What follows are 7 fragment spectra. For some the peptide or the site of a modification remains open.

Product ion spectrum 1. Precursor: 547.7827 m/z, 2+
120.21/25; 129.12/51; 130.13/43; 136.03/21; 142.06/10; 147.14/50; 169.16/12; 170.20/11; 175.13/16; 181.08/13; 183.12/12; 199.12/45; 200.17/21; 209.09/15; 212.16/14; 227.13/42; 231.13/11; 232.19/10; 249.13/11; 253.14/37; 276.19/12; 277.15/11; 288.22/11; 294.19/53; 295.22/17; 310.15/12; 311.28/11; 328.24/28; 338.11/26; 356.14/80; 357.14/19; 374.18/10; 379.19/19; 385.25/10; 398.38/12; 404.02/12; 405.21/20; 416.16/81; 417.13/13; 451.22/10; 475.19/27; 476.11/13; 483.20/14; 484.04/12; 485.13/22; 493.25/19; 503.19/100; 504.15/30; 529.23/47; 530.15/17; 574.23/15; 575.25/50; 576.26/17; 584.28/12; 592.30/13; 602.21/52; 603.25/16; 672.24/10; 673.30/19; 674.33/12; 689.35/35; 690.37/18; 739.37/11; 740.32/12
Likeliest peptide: EPT(ph)LASKLR (confidence 98%)
Observed mass: 1093.551 Da; Residues whose order the peaks leave open: E1-P2, T3-L4
Ions assigned: 503.19 is y4 | 416.16 is y3 | 199.12 is a2 | 227.13 is b2 | 504.15 is y4+i | 175.13 is y1 | 209.09 is b2-18 | 574.23 is y5 | 592.30 is b5 | 417.13 is y3+i | 310.15 is b3-98 | 288.22 is y2

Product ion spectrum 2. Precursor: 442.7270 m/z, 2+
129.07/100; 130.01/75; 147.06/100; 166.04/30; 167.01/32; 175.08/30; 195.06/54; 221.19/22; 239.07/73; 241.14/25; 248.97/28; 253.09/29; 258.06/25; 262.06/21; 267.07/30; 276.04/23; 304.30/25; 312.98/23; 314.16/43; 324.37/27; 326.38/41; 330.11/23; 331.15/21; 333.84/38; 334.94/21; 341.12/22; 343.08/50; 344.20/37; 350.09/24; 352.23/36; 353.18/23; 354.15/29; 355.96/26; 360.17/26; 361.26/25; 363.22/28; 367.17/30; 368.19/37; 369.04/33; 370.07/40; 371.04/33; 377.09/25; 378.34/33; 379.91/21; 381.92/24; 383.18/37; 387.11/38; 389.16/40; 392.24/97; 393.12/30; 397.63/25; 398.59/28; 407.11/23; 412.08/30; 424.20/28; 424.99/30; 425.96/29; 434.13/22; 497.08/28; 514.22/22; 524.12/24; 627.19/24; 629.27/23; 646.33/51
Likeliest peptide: QKGT(ph)GKGK picked at isotope +1 (confidence 30%) / QKGGAKS(ph)K picked at isotope +1 (confidence 30%) / SAVLISS(ph)K (confidence 10%)
Observed mass: 883.439 Da (M+1 peak)
Ions assigned (first sequence): 129.07 is y1-18 | 147.06 is y1 | 239.07 is b2-18 | 195.06 is y4^2 | 389.16 is y4 | 378.34 is y7^2 | 627.19 is y6

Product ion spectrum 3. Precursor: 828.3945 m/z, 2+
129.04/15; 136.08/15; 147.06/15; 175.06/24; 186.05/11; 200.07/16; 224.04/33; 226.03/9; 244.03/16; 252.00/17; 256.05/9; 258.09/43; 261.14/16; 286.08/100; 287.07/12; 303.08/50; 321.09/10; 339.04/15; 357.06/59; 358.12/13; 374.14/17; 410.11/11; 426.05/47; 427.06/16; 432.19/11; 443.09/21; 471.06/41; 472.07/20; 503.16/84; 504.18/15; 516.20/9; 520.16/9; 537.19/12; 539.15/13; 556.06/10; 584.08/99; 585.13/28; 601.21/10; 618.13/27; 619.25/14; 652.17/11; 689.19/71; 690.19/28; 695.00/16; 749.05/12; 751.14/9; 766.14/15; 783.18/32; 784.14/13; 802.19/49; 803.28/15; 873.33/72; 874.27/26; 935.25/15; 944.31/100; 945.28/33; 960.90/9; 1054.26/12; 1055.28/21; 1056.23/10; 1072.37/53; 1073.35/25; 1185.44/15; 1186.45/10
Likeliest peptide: NLEILEKS(ph)M(ox)QAQR (confidence 98%)
Observed mass: 1654.774 Da; Residues whose order the peaks leave open: N1-E3, K7-Q10
Ions assigned: 286.08 is y2-17 | 944.31 is y7 | 357.06 is b3 | 303.08 is y2 | 945.28 is y7+i | 1073.35 is y8 | 175.06 is y1 | 374.14 is y3 | 200.07 is a2 | 339.04 is b3-18 | 358.12 is b3+i | 537.19 is y8^2 | 601.21 is y10-98^2 | 1186.45 is y9

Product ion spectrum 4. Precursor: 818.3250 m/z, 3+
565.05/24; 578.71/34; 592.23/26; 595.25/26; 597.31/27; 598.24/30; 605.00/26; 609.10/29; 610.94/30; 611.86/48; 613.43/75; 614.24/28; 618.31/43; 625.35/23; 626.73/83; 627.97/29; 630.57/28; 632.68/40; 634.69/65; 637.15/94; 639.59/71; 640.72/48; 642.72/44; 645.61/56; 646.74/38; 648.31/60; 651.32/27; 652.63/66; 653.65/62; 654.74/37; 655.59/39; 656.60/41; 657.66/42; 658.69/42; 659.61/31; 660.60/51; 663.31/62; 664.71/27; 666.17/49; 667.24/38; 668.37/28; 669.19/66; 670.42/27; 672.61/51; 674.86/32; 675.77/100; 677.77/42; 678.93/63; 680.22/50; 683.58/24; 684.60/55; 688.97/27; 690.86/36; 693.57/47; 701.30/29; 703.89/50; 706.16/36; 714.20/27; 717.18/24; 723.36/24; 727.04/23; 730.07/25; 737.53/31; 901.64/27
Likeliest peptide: none found
Observed mass: 2451.953 Da

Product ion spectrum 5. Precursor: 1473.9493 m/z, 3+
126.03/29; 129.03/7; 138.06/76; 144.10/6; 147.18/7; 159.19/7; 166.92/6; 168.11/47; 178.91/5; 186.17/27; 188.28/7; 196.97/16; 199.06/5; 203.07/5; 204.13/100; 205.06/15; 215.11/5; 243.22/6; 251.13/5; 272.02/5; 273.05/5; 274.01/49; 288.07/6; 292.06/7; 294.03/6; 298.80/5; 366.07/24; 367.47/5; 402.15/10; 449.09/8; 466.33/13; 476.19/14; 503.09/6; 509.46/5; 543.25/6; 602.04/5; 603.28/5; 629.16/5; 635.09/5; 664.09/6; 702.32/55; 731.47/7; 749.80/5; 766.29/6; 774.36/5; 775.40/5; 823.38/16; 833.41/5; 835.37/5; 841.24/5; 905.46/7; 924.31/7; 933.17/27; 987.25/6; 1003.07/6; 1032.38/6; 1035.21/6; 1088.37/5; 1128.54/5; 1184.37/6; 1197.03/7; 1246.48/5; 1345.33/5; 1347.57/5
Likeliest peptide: not identified
Observed mass: 4418.826 Da

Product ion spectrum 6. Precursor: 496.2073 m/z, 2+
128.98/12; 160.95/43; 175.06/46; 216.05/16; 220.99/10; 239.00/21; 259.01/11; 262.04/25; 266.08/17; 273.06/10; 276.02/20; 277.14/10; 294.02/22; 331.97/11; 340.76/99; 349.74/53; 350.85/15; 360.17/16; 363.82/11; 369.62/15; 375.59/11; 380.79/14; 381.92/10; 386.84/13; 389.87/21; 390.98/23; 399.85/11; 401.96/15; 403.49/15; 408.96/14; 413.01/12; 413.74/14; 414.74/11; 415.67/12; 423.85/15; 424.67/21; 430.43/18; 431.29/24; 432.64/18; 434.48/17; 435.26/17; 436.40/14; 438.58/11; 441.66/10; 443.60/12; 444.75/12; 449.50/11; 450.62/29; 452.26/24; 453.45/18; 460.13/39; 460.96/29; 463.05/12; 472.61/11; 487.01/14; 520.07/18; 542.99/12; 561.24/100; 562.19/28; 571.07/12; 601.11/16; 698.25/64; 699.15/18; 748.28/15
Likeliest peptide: not identified
Observed mass: 990.400 Da

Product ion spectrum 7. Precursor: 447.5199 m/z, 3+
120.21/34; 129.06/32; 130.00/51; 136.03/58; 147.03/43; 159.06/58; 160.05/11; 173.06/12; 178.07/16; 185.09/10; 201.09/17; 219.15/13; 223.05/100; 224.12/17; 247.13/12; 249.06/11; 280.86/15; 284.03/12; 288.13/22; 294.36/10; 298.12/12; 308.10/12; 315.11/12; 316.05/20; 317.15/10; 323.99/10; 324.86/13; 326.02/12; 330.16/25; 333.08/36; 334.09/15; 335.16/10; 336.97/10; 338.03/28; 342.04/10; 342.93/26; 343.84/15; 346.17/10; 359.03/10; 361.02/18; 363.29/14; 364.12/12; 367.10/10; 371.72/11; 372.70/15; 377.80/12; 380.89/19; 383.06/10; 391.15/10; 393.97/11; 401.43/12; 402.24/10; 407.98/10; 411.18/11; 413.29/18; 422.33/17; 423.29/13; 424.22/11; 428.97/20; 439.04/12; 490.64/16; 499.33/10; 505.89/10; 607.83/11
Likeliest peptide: none found
Observed mass: 1339.538 Da

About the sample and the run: Species of origin: Mus musculus. Run on Orbitrap Fusion Lumos. Fragment m/z values are accurate only to about 0.5.